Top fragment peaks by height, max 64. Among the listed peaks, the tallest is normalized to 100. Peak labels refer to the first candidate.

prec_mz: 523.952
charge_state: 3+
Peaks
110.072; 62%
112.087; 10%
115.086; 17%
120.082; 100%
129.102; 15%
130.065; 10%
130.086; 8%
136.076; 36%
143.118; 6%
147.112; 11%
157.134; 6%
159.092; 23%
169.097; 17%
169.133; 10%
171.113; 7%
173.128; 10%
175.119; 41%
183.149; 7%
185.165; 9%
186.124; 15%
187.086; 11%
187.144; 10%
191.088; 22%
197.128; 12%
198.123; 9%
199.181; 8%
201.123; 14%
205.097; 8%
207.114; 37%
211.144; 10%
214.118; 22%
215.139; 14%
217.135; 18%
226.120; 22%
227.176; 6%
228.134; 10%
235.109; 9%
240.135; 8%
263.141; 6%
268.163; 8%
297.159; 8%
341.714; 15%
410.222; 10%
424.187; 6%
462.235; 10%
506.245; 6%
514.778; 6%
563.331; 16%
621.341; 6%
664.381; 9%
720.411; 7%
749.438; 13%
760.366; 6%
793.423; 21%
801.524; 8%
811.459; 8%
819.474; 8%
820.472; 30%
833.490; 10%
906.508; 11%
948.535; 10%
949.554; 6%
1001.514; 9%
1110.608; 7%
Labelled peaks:
112.087  imm(R-NH3)
120.082  imm(F)
129.102  y1-H2O
130.086  y1-NH3
136.076  imm(Y)
147.112  y1
186.124  a2
214.118  b2
563.331  y4
664.381  y5
793.423  y6
906.508  y7
1110.608  y9
Candidate peptides:
1. VNVFGFIETPYRK - 99%
Mods: none
Molecular formula: C75H112N18O19
Calculated mass: 1568.8351 Da
Explained intensity: 30%
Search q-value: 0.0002
Protein match: DNA-directed RNA polymerase subunit beta (rpoB, A0ABY3Z409)
Location: 492-504
Organism: Streptomyces rimosus
Neutral mass: 1568.834 Da
Order not fixed by the main ion series: V1-N2, V3-F4, G5-F6, P10-R12

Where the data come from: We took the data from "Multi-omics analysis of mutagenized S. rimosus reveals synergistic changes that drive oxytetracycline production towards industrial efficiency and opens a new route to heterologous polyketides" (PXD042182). Sample species: Streptomyces rimosus subsp. rimosus. Sample conditions: material: cells. Protein cleavage by trypsin. Spectra from Q Exactive HF. Peaks come from MaxQuant's processed lists, in which most multiply charged fragments are given as 1+.